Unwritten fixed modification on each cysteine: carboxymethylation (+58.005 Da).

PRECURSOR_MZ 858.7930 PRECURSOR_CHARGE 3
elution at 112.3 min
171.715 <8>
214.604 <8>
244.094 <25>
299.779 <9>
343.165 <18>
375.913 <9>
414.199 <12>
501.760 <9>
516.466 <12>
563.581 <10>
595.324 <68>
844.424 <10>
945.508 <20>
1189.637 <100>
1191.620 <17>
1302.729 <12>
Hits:
* DQVAYLIQQNVIPPFCNLLTVK [0.60]
Precursor neutral mass: 2573.357 Da
Marked peaks: 244.094 is b2, 343.165 is b3, 414.199 is b4, 595.324 is y10^2, 1189.637 is y10, 1302.729 is y11

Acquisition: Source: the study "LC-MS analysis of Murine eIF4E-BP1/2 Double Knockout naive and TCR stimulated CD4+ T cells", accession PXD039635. The specimen is from Mus musculus. Sample details: material: CD4+ T cells. Digestion: trypsin. Instrument = Orbitrap Fusion.